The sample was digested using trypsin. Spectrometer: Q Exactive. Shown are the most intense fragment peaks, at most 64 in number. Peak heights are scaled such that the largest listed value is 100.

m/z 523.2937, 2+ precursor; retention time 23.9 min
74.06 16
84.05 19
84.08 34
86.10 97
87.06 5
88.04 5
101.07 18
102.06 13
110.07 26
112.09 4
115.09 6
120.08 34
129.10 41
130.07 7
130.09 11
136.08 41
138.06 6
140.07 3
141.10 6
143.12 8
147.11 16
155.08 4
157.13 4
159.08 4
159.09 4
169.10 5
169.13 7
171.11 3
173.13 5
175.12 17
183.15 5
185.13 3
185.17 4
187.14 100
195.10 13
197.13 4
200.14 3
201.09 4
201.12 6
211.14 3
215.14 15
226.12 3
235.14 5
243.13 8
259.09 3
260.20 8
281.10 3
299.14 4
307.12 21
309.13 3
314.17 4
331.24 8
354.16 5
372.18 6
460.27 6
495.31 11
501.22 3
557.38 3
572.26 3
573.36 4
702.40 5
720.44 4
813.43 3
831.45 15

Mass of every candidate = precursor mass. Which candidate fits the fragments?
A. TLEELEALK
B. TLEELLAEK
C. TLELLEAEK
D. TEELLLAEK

A (TLEELEALK).

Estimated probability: 0.99
Matched peaks: 147.11 y1, 260.20 y2, 331.24 y3, 460.27 y4, 573.36 y5, 702.40 y6, 831.45 y7, 215.14 b2, 129.10 y1-H2O, 130.09 y1-NH3, 813.43 y7-H2O, 197.13 b2-H2O, 74.06 a1, 187.14 a2, 157.13 int AL-CO, 185.13 int AL, 201.09 int EA, 243.13 int LE, 259.09 int EE, 314.17 int LEA, 354.16 int LEE-H2O, 372.18 int LEE, 501.22 int EELE, 84.05 E-H2O immonium, 84.08 K-NH3 immonium, 86.10 L/I immonium, 102.06 E immonium